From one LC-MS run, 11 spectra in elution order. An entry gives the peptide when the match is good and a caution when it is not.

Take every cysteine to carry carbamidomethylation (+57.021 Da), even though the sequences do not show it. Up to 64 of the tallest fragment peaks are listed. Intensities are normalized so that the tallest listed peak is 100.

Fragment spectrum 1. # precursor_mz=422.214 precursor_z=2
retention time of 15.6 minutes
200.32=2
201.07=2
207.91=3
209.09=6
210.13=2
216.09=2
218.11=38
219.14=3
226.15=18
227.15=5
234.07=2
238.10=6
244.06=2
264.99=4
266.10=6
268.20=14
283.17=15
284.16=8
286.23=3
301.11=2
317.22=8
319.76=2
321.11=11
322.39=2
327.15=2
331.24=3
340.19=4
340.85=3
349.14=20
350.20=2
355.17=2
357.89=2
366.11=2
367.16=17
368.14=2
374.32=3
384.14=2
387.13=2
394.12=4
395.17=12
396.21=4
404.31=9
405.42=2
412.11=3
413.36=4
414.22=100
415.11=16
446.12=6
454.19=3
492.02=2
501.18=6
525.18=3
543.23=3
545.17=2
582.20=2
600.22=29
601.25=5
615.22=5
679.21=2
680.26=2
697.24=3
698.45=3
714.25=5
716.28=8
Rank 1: ENGEPVAK
Estimated confidence: 99%
Next best: none close
Bond coverage: 7 of 7
Annotated peaks: y2-NH3 201.07, a2 216.09, y2 218.11, b2-H2O 226.15, b2 244.06, b3-H2O 283.17, b3 301.11, y3 317.22, b4-H2O 412.11, y4 414.22, y4 isotope 415.11, y5 543.23, y6 600.22, y6 isotope 601.25, b7 697.24, y7 714.25

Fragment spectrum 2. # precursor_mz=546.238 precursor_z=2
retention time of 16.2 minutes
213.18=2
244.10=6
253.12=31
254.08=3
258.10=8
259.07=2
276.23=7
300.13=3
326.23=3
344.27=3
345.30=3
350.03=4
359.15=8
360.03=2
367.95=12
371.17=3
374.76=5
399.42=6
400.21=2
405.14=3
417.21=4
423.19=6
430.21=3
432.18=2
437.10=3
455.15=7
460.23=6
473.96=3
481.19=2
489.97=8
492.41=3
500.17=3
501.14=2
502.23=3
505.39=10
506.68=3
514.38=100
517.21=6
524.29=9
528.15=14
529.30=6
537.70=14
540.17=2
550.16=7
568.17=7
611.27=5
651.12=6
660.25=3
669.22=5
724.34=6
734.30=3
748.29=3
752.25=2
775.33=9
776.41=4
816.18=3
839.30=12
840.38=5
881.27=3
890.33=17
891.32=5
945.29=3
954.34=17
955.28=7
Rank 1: HDDSITM(+15.99)EK
Estimated confidence: 99%
Next best: none close
Bond coverage: 8 of 8
Annotated peaks: b2 253.12, y2-H2O 258.10, y2 276.23, b3-H2O 350.03, b3 367.95, y3-H2O 405.14, y3 423.19, b4-H2O 437.10, b4 455.15, y4 524.29, b5-H2O 550.16, b5 568.17, b6 669.22, y6 724.34, b7 816.18, y7 839.30, y7 isotope 840.38, b8 945.29, y8 954.34, y8 isotope 955.28

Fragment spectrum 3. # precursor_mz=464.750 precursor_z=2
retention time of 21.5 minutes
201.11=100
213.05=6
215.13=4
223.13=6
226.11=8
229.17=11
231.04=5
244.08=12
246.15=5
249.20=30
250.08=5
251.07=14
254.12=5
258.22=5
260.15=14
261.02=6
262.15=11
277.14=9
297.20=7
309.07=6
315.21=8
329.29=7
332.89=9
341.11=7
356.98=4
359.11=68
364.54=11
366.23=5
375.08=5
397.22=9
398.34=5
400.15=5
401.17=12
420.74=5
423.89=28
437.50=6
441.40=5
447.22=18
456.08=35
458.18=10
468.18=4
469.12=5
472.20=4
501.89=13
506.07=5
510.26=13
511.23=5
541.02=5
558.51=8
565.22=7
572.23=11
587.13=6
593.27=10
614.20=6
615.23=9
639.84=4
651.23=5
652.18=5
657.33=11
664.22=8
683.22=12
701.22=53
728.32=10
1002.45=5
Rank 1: EAAM(+15.99)LHIK
Estimated confidence: 99%
Next best: none close
Bond coverage: 6 of 7
Annotated peaks: b2 201.11, a3 244.08, b3-H2O 254.12, y2 260.15, y5++ 329.29, y3 397.22, y7++ 400.15, b4-H2O 401.17, parent-H2O++ 456.08, y4 510.26, y4 isotope 511.23, b6-H2O 651.23, y5 657.33, y6 728.32

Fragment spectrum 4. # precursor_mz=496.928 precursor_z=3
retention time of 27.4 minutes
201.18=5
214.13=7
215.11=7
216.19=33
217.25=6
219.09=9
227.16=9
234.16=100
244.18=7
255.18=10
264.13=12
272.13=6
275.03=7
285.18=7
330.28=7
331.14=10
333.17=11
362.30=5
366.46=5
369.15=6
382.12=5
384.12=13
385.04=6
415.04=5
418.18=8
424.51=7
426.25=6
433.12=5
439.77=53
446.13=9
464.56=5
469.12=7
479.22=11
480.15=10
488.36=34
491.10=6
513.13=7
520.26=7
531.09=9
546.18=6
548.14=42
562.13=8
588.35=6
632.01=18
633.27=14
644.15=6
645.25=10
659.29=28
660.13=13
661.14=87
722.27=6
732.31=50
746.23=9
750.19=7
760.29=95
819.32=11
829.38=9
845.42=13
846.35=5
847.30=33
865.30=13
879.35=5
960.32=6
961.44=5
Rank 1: IISSGADWPAESKK
Estimated confidence: 90%
Next best: none close
Bond coverage: 7 of 13
Annotated peaks: b2 227.16, y6++ 330.28, y3 362.30, y5 562.13, y11++ 588.35, y12++ 632.01, y6 659.29, y6 isotope 660.13, y7 845.42, y7 isotope 846.35, y8 960.32

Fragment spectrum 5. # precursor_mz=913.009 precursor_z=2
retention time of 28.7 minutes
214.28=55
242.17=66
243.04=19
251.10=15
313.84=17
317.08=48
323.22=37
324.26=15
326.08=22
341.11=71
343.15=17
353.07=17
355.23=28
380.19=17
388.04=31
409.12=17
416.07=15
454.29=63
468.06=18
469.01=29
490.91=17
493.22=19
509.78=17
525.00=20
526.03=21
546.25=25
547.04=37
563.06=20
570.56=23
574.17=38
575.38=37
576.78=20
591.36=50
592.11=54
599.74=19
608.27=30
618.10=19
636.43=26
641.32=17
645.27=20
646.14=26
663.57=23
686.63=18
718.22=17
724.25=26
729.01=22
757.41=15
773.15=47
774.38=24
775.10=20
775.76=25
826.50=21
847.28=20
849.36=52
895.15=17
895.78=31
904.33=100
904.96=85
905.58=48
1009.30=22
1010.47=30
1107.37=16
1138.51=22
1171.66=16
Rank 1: QIVLHPGAHVGAGAEAGIK
Estimated confidence: 99%
Next best: none close
Bond coverage: 9 of 18
Annotated peaks: a2 214.28, b2 or y2-H2O 242.17, y3 317.08, b3-H2O 323.22, b3 341.11, y4 388.04, b4 454.29, b5-NH3 574.17, b5 591.36, y7 645.27, y9 773.15, y18++ 849.36, parent-H2O++ 904.33, y11 1009.30

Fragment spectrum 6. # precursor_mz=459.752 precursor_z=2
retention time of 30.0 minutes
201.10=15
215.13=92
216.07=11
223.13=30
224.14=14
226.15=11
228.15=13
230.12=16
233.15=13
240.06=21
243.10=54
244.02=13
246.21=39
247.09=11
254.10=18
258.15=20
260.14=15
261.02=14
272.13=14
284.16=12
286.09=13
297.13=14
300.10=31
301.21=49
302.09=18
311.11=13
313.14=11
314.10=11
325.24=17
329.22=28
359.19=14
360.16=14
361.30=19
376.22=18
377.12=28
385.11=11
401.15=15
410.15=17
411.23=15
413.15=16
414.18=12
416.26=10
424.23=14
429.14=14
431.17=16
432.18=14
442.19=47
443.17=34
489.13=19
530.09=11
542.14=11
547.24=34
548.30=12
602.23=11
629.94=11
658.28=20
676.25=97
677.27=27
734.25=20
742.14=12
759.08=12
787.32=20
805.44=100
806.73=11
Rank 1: IEEGLMVK
Estimated confidence: 99%
Next best: none close
Bond coverage: 6 of 7
Annotated peaks: a2 215.13, y2-H2O 228.15, b2 243.10, y2 246.21, y3-H2O 359.19, y3 377.12, b4 429.14, b5 542.14, y5 547.24, y5 isotope 548.30, y6 676.25, y6 isotope 677.27, y7 805.44

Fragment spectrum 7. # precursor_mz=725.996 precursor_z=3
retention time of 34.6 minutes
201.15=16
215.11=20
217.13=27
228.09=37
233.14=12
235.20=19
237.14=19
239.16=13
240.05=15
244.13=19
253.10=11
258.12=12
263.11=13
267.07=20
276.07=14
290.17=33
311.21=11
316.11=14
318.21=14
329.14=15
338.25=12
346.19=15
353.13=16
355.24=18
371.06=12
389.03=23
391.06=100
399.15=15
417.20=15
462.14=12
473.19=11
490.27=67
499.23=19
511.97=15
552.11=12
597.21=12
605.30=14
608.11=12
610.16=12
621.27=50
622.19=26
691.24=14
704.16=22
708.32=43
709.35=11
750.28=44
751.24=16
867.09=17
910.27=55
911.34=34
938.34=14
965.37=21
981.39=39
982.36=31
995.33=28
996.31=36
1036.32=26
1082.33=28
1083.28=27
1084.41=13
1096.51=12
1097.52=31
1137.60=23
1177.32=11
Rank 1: KEEGPYYAGVTACEMTVDR
Estimated confidence: 99%
Next best: none close
Bond coverage: 12 of 18
Annotated peaks: b2-H2O 240.05, b2 258.12, y2 290.17, y5++ 311.21, y3-H2O 371.06, y3 389.03, y4-NH3 473.19, y4 490.27, y5 621.27, y5 isotope 622.19, b6 704.16, y6 750.28, y6 isotope 751.24, y15++ or b7 867.09, y7 910.27, y7 isotope 911.34, b8 938.34, y8 981.39, y8 isotope 982.36, b9 995.33, y9 1082.33

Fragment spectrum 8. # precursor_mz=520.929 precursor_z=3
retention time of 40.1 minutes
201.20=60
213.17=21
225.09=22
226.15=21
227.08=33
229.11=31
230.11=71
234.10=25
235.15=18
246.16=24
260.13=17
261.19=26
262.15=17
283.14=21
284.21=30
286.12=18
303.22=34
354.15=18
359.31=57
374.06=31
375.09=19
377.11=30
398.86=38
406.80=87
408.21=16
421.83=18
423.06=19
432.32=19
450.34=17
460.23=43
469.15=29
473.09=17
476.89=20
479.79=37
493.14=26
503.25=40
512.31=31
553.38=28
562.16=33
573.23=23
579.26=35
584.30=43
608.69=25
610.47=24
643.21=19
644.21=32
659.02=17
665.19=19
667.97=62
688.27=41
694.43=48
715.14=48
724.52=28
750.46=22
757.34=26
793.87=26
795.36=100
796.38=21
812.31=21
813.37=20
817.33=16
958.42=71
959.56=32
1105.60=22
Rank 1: IIDNFYTDFEKR
Estimated confidence: 99%
Next best: none close
Bond coverage: 9 of 11
Annotated peaks: b2 227.08, y2-NH3 286.12, y2 303.22, y3 432.32, y7++ 479.79, y8++ 553.38, y4 579.26, y9++ 610.47, y10++ 667.97, y11++ 724.52, y6 795.36, y6 isotope 796.38, y7 958.42, y7 isotope 959.56, y8 1105.60

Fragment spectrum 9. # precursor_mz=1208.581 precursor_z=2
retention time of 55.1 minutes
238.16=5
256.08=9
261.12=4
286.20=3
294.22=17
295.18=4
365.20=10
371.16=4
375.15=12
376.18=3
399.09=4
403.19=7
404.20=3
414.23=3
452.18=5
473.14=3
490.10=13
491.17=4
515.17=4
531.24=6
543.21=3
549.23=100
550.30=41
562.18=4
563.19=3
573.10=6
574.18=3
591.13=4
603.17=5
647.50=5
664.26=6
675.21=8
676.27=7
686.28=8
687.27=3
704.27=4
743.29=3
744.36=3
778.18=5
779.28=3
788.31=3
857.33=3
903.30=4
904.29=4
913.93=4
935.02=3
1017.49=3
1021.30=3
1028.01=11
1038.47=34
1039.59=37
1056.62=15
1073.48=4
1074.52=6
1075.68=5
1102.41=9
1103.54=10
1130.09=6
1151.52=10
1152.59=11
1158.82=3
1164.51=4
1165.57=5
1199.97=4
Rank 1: TGFGPMLGGFHYLPYNDPSAFK
Estimated confidence: 99%
Next best: none close
Bond coverage: 11 of 21
Annotated peaks: y2 294.22, y3 365.20, y4 452.18, y5-H2O 531.24, y5 549.23, y5 isotope 550.30, b6-H2O 573.10, b6 591.13, y6 664.26, b7-H2O 686.28, b7 704.27, b8-H2O 743.29, y7 778.18, y7 isotope 779.28, y9 1038.47, b11 1102.41, y10 1151.52

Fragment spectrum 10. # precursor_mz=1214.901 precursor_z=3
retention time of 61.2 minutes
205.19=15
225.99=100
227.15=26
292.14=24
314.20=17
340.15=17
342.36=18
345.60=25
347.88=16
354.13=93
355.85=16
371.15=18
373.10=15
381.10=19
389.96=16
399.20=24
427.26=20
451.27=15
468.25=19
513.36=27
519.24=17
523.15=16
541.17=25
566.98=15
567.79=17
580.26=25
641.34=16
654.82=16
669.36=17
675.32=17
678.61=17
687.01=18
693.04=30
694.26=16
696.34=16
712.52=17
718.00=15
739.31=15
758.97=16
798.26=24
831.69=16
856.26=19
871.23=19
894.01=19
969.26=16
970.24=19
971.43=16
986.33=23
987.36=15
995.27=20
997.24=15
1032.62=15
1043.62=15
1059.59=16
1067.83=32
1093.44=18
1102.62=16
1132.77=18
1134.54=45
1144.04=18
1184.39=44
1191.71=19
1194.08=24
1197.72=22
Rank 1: PQQPEIQDIYPLSFM(+15.99)QEGMLFHSLYDEQSR
Estimated confidence: 60%
Next best: PQQPEIQDIYPLSFMQEGM(+15.99)LFHSLYDEQSR - 30%
Annotated peaks for the first candidate: b2 225.99, b3 354.13, y3-NH3 373.10, b4 451.27, y4 519.24, y9++ 567.79, b5 580.26, y10++ 641.34, b6-H2O 675.32, y8 997.24, b18++ 1059.59, y17++ 1067.83, y9 1134.54

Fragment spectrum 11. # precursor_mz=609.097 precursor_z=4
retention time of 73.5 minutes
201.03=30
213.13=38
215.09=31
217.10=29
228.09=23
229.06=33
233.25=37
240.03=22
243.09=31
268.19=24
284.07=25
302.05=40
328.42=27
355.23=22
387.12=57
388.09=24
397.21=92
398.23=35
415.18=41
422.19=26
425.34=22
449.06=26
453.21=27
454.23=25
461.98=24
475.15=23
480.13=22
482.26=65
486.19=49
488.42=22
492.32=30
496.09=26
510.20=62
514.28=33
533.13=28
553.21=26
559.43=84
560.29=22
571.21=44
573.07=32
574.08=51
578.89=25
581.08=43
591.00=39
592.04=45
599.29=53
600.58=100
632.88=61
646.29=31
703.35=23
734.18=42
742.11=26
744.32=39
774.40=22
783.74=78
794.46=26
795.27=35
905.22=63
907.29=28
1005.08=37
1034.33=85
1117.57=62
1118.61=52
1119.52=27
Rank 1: LAPFGIVGLETAFPLLYTHFVK
Estimated confidence: 90%
Next best: none close
Bond coverage: 6 of 21
Annotated peaks: y2-H2O 228.09, b5 486.19, y9++ 559.43, b6 599.29, y21+++ or y13-H2O++ 774.40, y13++ 783.74, y6 794.46, y7 907.29, y9 1117.57, y9 isotope 1118.61

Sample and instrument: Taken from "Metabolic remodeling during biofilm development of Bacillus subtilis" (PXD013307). The sample is from Bacillus subtilis subsp. subtilis NCIB 3610 = ATCC 6051 = DSM 10. Time-resolved study of metabolic remodeling during pellicle biofilm development in Bacillus subtilis, combining metabolomics, transcriptomics and proteomics. Biofilm cells were sampled at time points from 8 to 32 hours of growth; these runs are proteomic analyses of late biofilm time points. Sample conditions: strain: NCIB 3610; material: pellicle biofilm cells; time: 28 h. Enzyme: trypsin. Fragmentation: HCD. Fragments were measured at unit resolution, so match them within 0.5 m/z.